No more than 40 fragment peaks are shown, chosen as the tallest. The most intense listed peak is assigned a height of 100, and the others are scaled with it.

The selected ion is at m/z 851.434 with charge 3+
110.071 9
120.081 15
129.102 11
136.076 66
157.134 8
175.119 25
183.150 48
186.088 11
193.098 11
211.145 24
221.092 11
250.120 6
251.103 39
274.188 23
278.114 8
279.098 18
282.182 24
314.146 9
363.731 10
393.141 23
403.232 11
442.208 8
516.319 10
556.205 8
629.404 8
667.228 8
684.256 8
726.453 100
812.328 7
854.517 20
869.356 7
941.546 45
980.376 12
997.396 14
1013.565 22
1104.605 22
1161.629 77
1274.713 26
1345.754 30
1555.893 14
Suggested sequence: DYNYGAQGQPIAIGYSQPLLEVR
Estimated confidence: 0.99
Not ruled out: none
Bond coverage: 19 of 22 | Neutral mass: 2551.280 Da
Fragment annotation: y6 (726.453); y10 (1161.629); Imm-Y (136.076); int(PI-28) (183.150); y8 (941.546); a2 (251.103); y12 (1345.754); y11 (1274.713); y1 (175.119); int(PIA) (282.182); int(PI) (211.145); y2 (274.188); b3 (393.141); y9 (1104.605); y7 (854.517); b2 (279.098); b9 (997.396); y14 (1555.893); b9-17 (980.376); y3 (403.232); int(YG-28) (193.098); int(QG) (186.088); int(YG) (221.092); y6^2+ (363.731); y4 (516.319); int(QGQ) (314.146); b6 (684.256); b4 (556.205); int(YN) (278.114); b6-17 (667.228); y5 (629.404); b7 (812.328); b8 (869.356); int(YN-28) (250.120)

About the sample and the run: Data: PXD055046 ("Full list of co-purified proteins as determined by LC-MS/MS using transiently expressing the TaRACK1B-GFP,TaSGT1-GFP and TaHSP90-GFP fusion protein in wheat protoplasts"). The analysed material came from Triticum aestivum. Sample conditions: material: protoplasts; genotype: transient expression of TaSGT1-GFP; treatment: bait TaSGT1-GFP; time: 16 h after transfection; extract: immunoprecipitation eluate. The sample was digested using trypsin. Ion dissociation was performed by HCD.